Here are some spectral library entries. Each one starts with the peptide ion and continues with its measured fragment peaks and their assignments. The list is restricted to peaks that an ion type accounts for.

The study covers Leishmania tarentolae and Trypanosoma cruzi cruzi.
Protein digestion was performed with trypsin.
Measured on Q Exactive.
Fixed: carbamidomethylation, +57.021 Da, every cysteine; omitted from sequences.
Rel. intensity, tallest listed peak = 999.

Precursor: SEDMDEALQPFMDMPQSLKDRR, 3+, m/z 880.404
> 189.086(242) [a2]
> 217.081(218) [b2]
> 219.079(53) [int. DM-CO]
> 245.076(90) [int. ED]
> 247.074(45) [int. DM]
> 314.098(42) [b3-H2O]
> 316.113(91) [int. DEA]
> 331.219(205) [y2]
> 332.108(477) [b3]
> 362.100(49) [int. DMD]
> 376.117(33) [int. EDM]
> 429.197(25) [int. DEAL]
> 491.198(50) [int. PFMD]
> 500.286(77) [y8²⁺]
> 560.166(62) [b5-H2O]
> 565.807(324) [y9²⁺]
> 578.175(40) [b5]
> 688.836(54) [y11²⁺]
> 689.210(41) [b6-H2O]
> 707.218(31) [b6]
> 760.244(34) [b7-H2O]
> 762.375(27) [y12²⁺]
> 778.252(35) [b7]
> 801.888(49) [y13-H2O²⁺]
> 802.392(100) [y13-NH3²⁺]
> 810.901(999) [y13²⁺]
> 865.926(104) [y14-H2O²⁺]
> 866.415(280) [y14-NH3²⁺]
> 874.929(204) [y14²⁺]
> 931.472(450) [y15²⁺]
> 958.475(59) [y16-NH3²⁺]
> 966.989(367) [y16²⁺]
> 1022.509(78) [y17-H2O²⁺]
> 1031.513(302) [y17²⁺]
> 1080.515(50) [y18-NH3²⁺]
> 1089.024(403) [y18²⁺]
> 1130.601(143) [y9]
> 1154.547(214) [y19²⁺]
> 1212.061(338) [y20²⁺]
Certainty: firm